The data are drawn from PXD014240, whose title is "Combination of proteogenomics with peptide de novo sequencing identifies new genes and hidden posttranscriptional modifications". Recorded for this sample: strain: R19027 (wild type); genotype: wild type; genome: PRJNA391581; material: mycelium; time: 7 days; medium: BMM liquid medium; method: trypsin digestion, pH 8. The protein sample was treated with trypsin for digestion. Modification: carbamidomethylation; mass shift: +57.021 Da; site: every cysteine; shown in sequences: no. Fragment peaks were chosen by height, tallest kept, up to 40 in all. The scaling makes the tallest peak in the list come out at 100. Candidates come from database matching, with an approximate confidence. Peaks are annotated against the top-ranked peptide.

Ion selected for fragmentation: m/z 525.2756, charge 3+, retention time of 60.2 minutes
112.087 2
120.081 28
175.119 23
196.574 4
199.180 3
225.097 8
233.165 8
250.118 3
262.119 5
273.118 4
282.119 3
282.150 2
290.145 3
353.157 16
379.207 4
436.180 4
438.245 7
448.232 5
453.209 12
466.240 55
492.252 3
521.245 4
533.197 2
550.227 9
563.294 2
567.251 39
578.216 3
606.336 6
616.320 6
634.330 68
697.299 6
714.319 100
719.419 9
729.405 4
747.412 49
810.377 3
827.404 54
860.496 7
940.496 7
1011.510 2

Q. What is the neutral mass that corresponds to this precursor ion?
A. From (m/z − 1.00728) × 3 we get 1572.805 Da.

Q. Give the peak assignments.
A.
y1 +R: 175.12
y2 +D: 290.15
y3 +Y: 453.21
y4 +N: 567.25
y5 +F: 714.32
y6 +L: 827.40
y7 +I: 940.50
b2 +SH: 225.10
b3 +G: 282.12
b4 +A: 353.16
b5 +L: 466.24
b6 +P: 563.29
b6^2: 282.15
b7 +A: 634.33
b8 +I: 747.41
b9 +L: 860.50
y2-NH3: 273.12
y3-NH3: 436.18
y4-NH3: 550.23
y5-NH3: 697.30
y6-NH3: 810.38
b5-H2O: 448.23
b7-H2O: 616.32
b8-H2O: 729.41
a5: 438.25
a7: 606.34
a8: 719.42
internal FN: 262.12
internal HGAL: 379.21
imm R-NH3: 112.09
imm F: 120.08

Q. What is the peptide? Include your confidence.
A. SHGALPAILFNYDR
Probability correct: 0.99
Lower-ranked matches: none found

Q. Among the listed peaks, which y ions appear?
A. y1, y2, y3, y4, y5, y6 and y7.

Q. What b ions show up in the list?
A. b2, b3, b4, b5, b6, b7, b8 and b9.

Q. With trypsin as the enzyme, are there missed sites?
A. It has none.